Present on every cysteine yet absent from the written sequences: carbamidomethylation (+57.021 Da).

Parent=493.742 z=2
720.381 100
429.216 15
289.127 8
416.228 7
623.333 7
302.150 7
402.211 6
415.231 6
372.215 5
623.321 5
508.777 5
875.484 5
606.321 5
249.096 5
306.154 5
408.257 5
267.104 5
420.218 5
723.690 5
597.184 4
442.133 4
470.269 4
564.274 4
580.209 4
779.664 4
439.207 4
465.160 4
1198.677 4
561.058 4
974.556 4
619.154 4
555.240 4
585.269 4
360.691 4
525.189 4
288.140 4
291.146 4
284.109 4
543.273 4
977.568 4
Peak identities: y2 = 306.154, y5 = 623.321, y6 = 720.381, y6^2+ = 360.691, y7^2+ = 429.216, b2 = 267.104, y2-NH3 = 289.127, y3-NH3 = 402.211, b2-H2O = 249.096
Proposed sequence: EHPGFIMR [40%]

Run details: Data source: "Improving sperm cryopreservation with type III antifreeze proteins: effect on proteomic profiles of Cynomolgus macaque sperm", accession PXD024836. Experimental condition: organism: Macaca fascicularis; material: sperm. The protease here was trypsin. MS used: timsTOF Pro.